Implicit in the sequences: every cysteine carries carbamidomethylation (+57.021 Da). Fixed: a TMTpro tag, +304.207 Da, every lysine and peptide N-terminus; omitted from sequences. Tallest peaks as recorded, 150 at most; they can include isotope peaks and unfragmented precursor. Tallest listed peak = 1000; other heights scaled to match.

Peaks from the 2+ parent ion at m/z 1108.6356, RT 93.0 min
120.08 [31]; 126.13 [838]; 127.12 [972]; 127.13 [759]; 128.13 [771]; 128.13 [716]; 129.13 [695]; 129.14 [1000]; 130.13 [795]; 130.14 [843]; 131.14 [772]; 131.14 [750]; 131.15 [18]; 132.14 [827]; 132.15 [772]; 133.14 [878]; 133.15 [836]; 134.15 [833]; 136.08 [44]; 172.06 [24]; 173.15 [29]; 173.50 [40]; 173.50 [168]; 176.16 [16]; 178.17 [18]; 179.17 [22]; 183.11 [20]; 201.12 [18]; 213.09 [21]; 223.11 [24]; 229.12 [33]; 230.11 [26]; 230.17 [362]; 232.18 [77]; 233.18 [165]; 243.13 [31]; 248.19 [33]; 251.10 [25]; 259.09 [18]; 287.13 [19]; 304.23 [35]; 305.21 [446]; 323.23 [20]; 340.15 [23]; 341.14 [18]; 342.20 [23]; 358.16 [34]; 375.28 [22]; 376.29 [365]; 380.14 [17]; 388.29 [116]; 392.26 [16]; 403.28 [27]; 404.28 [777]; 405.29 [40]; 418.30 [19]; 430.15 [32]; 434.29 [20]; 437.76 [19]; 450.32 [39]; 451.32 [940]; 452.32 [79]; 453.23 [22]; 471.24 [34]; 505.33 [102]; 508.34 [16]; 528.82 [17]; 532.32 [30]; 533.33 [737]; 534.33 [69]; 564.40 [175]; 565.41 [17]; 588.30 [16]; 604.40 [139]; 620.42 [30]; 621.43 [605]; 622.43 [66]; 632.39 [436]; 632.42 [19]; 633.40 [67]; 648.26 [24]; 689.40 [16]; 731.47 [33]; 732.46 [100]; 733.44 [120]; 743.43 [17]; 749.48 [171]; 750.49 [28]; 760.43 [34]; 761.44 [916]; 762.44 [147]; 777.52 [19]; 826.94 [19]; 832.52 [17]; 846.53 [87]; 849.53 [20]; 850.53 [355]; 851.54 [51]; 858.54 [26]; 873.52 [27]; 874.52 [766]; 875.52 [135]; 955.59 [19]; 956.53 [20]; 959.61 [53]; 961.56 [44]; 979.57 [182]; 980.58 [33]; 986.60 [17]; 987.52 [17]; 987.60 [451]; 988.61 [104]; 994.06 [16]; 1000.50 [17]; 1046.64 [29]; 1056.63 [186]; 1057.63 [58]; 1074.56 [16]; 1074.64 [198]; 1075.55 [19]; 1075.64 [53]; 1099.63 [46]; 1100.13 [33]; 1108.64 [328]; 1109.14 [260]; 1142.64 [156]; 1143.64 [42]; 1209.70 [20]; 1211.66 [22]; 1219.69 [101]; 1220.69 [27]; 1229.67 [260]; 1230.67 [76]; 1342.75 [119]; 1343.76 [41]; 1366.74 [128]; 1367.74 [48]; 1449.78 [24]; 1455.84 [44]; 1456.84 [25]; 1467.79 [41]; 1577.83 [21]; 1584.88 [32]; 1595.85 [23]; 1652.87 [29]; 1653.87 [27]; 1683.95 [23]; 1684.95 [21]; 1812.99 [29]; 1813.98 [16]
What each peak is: 129.14 is tag reporter | 127.12 is tag reporter | 451.32 is y1 | 761.44 is b4 | 133.14 is tag reporter | 130.14 is tag reporter | 126.13 is tag reporter | 133.15 is tag reporter | 134.15 is tag reporter | 132.14 is tag reporter | 130.13 is tag reporter | 404.28 is b1 | 131.14 is tag reporter | 132.15 is tag reporter | 128.13 is tag reporter | 874.52 is b5 | 127.13 is tag reporter | 131.14 is tag reporter | 533.33 is b2 | 128.13 is tag reporter | 129.13 is tag reporter | 621.43 is y3 | 987.60 is b6 | 305.21 is cleaved tag | 632.39 is b3 | 376.29 is a1 | 850.53 is y5 | 1108.64 is parent^2 | 1109.14 is parent^2 13C | 1229.67 is y8 | 1074.64 is b7 | 1056.63 is b7-H2O | 979.57 is y6 | 564.40 is y2 | 749.48 is y4 | 1142.64 is y7 | 762.44 is b4 13C | 604.40 is a3 | 875.52 is b5 13C | 1366.74 is b9 | 733.44 is a4 | 1342.75 is y9 | 988.61 is b6 13C | 505.33 is a2 | 1219.69 is b8-H2O | 732.46 is y4-NH3 | 846.53 is a5 | 452.32 is y1 13C | 1230.67 is y8 13C | 534.33 is b2 13C | 633.40 is b3 13C | 622.43 is y3 13C | 1057.63 is b7-H2O 13C | 1075.64 is b7 13C | 959.61 is a6 | 851.54 is y5 13C | 1367.74 is b9 13C | 1099.63 is parent-H2O^2 | 136.08 is Y immonium | 961.56 is y6-H2O | 1455.84 is y10 | 1143.64 is y7 13C | 1343.76 is y9 13C | 1467.79 is b10 | 405.29 is b1 13C | 358.16 is internal EVE | 471.24 is internal EVEL | 1100.13 is parent-H2O^2 13C | 229.12 is internal EV | 731.47 is y4-H2O | 980.58 is y6 13C | 1584.88 is y11 | 243.13 is internal EL | 1652.87 is b12 | 1046.64 is a7 | 1812.99 is y13 | 750.49 is y4 13C | 1220.69 is b8-H2O 13C | 1653.87 is b12 13C | 230.11 is internal TQ | 1456.84 is y10 13C | 251.10 is internal SY | 223.11 is internal SY-CO | 1449.78 is b10-H2O | 340.15 is internal EVE-H2O | 1683.95 is y12 | 342.20 is internal VEL | 1595.85 is b11 | 1211.66 is y8-H2O | 1577.83 is b11-H2O | 1684.95 is y12 13C | 434.29 is y1-NH3 | 183.11 is internal LS-H2O | 287.13 is internal TQG | 131.15 is tag reporter | 201.12 is internal LS | 832.52 is y5-H2O | 565.41 is y2 13C | 743.43 is b4-H2O | 380.14 is internal SYE | 1813.98 is y13 13C
Sequence: VEVELLSYETQGLK
Confidence in the match: 99%
Monoisotopic mass: 2215.2597 Da | Precursor mass error: -1.4 ppm | Explained intensity: 93% | Cleavages seen: 13 of 13 | Observed mass: 2215.257 Da

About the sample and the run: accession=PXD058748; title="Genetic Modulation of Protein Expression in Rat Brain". The origin of the sample is Rattus norvegicus. The sample: material: whole brain. Protein digestion was performed with trypsin. The spectra come from Orbitrap Fusion, and fragmentation was by HCD.